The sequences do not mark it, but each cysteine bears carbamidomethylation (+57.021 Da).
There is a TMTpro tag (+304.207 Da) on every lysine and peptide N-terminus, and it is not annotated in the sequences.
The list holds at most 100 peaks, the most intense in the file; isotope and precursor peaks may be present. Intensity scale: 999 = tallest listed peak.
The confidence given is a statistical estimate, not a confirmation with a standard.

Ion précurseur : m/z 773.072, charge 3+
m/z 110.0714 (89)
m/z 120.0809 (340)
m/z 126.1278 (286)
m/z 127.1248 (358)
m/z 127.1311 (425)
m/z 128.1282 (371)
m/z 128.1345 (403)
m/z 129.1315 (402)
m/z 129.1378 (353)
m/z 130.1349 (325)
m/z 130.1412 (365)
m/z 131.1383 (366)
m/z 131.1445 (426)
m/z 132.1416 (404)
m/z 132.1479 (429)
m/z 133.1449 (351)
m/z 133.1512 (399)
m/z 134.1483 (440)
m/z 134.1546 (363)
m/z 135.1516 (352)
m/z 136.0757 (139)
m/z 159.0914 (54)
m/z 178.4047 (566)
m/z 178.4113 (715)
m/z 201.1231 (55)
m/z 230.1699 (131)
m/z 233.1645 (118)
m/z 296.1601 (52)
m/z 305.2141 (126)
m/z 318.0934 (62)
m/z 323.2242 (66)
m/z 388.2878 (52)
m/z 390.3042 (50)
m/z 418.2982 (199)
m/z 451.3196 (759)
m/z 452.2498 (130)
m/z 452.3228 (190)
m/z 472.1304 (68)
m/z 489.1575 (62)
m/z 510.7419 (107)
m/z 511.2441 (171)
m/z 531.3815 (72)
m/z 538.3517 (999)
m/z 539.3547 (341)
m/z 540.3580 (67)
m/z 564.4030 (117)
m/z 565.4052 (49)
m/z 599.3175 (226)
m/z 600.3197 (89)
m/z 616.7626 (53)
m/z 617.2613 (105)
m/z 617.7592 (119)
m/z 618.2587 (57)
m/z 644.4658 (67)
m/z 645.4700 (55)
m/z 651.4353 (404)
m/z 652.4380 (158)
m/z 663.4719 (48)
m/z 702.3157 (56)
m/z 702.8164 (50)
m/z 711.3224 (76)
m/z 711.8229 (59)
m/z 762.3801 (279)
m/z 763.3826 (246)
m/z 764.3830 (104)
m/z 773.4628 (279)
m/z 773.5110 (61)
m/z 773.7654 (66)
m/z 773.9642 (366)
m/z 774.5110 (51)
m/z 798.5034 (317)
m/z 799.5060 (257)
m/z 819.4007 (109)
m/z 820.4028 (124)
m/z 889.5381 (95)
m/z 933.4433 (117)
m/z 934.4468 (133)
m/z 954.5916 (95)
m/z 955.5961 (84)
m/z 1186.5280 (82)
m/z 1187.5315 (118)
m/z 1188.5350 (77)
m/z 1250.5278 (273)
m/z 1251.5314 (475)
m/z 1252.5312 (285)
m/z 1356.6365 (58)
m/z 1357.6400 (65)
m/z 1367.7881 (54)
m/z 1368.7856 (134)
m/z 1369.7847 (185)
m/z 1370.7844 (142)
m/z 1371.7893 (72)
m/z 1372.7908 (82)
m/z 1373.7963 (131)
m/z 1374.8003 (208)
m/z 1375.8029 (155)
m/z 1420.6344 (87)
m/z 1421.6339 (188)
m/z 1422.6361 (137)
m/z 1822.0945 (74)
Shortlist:
1) M[Oxidation]FYGNSDDIGVFLSK - 99%
Mods: oxidation on M1
Elemental formula: C93[13C]14H163N19[15N]4O31S
Matched intensity: 66%
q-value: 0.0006
Protein's organism: Homo sapiens
Precursor neutral mass: 2316.194 Da
Peak assignments: 120.0809 imm(F) | 126.1278 tag reporter | 127.1248 tag reporter | 127.1311 tag reporter | 128.1282 tag reporter | 128.1345 tag reporter | 129.1315 tag reporter | 129.1378 tag reporter | 130.1349 tag reporter | 130.1412 tag reporter | 131.1383 tag reporter | 131.1445 tag reporter | 132.1416 tag reporter | 132.1479 tag reporter | 133.1449 tag reporter | 133.1512 tag reporter | 134.1483 tag reporter | 134.1546 tag reporter | 135.1516 tag reporter | 136.0757 imm(Y) | 305.2141 intact tag | 318.0934 SDD internal | 451.3196 y1 | 452.2498 b1 | 452.3228 y1 iso1 | 538.3517 y2 | 539.3547 y2 iso1 | 540.3580 y2 iso2 | 599.3175 b2 | 600.3197 b2 iso1 | 651.4353 y3 | 652.4380 y3 iso1 | 762.3801 b3 | 763.3826 b3 iso1 | 764.3830 b3 iso2 | 798.5034 y4 | 799.5060 y4 iso1 | 819.4007 b4 | 933.4433 b5 | 934.4468 b5 iso1 | 954.5916 y6 | 955.5961 y6 iso1 | 1186.5280 b8-64 | 1187.5315 b8-64 iso1 | 1188.5350 b8-64 iso2 | 1250.5278 b8 | 1356.6365 b10-64 | 1357.6400 b10-64 iso1 | 1420.6344 b10

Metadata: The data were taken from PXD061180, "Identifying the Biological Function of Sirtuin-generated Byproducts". The sample was prepared from Homo sapiens. Conditions of this sample: strain: HCT116; material: cell lysate; extract: soluble fraction after 48-58 °C heat gradient; multiplexed treatments: water control, O-acetyl-ADP-ribose, ADP-ribose, nicotinamide, NAD, AMP (1 mM each). Digestion of the proteins employed trypsin. Fragmentation: HCD; instrument: Orbitrap Fusion Lumos.